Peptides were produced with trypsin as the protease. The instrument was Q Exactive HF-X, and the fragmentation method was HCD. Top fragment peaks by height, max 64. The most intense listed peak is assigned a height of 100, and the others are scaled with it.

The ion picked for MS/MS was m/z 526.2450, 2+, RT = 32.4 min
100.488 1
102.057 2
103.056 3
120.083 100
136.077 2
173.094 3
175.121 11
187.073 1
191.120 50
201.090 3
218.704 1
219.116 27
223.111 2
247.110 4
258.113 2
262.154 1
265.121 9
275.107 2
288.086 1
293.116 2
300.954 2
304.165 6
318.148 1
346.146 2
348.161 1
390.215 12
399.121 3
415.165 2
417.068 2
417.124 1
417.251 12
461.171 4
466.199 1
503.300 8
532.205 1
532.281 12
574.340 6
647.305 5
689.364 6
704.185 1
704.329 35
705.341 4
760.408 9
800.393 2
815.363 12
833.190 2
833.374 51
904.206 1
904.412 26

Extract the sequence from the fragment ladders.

For the precursor at m/z 526.2450 in charge state 2+, the neutral mass is 1050.475 Da.

Series: y; read from: C-terminus; start: water plus a proton (19.018):
y1 175.121: +156.103 = R
y2 304.165: +129.044 = E
y3 417.251: +113.086 = L/I
y4 532.281: +115.030 = D
y5 647.305: +115.024 = D
y6 704.329: +57.024 = G
y7 833.374: +129.045 = E
y8 904.412: +71.038 = A
Last y -> MH+ (whole peptide): 147.07 = F

b series (read from the N-terminus; start 1.007, a proton):
b2 219.116: +218.109 = possibly A + F
b3 348.161: +129.045 = E

For the matched peptide, FAEGDDIER, the calculated mass is 1050.462 Da. The steps do not tell L from I, so the letters chosen there are not shown by the ladders.

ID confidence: 0.99
Annotation: 102.057 [imm(E)] | 120.083 [imm(F)] | 173.094 [AE-CO internal] | 175.121 [y1] | 187.073 [EG internal] | 191.120 [a2] | 201.090 [AE internal] | 219.116 [b2] | 258.113 [AEG internal] | 288.086 [GDD internal] | 304.165 [y2] | 348.161 [b3] | 417.251 [y3] | 532.281 [y4] | 647.305 [y5] | 704.329 [y6] | 815.363 [y7-H2O] | 833.374 [y7] | 904.412 [y8]
Another precursor seems to contribute: EYADAIGASR (2+), giving 262.154 [y2] | 293.116 [b2] | 390.215 [y4] | 503.300 [y5] | 574.340 [y6] | 689.364 [y7] | 760.408 [y8]